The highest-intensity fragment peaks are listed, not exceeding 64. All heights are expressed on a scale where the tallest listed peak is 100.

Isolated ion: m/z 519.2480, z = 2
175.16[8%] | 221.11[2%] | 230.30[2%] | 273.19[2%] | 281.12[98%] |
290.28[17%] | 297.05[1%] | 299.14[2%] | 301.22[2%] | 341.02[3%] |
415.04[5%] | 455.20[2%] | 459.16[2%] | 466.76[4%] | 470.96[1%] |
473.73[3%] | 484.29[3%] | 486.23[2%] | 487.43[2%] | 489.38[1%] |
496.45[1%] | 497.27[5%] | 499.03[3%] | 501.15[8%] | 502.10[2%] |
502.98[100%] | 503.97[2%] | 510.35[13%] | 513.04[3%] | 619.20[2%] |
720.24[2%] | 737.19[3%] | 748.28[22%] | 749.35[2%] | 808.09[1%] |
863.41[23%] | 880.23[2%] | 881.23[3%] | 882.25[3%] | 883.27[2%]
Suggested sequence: [+229.1629]-AGTC[+57.0215]EDR [99%]
Modifications: a TMT 6/10/11-plex tag on the N-terminus and carbamidomethylation on C4
Calculated mass: 1036.4810 Da
Bonds covered: 4 of 6
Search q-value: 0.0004
Taxon: Mus musculus
Observed mass: 1036.481 Da
Assigned peaks:
281.12 y4-H2O(2+)
863.41 b6
748.28 b5
290.28 y2 or y4(2+)
510.35 precursor-H2O(2+)
175.16 y1
737.19 y6
749.35 b5 M+1
619.20 b4

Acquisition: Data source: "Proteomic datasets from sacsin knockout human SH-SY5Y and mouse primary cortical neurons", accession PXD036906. Sample origin: Mus musculus. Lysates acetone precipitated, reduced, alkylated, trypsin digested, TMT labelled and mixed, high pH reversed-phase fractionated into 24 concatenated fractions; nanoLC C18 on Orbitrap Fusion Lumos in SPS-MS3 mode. Protein digestion was performed with trypsin. Fragmentation method: CID. The fragment scans are low resolution (about ±0.5 m/z).